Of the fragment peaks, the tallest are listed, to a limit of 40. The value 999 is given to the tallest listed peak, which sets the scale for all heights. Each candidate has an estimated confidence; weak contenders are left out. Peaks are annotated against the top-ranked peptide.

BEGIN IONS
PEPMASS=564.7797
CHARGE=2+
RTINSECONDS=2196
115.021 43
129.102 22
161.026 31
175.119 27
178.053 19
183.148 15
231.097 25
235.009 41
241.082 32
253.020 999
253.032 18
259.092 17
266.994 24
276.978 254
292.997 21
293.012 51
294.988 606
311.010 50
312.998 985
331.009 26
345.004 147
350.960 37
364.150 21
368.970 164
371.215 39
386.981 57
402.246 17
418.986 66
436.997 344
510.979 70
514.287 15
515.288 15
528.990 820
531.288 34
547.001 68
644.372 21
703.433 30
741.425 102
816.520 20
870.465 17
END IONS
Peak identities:
175.119 → y1 +R
402.246 → y3 +VQ
531.288 → y4 +E
644.372 → y5 +L
741.425 → y6 +P
371.215 → y6 2+
870.465 → y7 +E
259.092 → b2 +EE
241.082 → b2-H2O
231.097 → a2
Best match: EEEPLEVQR
How sure: 90%
PTMs: none
Chemical formula: C47H77N13O19
Precursor error: -0.9 ppm
Explained intensity: 6%
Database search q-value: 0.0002
Observed mass: 1127.545 Da

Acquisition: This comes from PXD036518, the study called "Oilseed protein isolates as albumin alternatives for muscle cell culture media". The sample: organism: Glycine max; material: soybean protein isolate; extract: alkaline extraction, acid precipitation, soluble at pH 7.2, ultrafiltration 3 kDa. Proteins were proteolysed with trypsin. Instrument used: Orbitrap Exploris 480. Fragmentation used: HCD.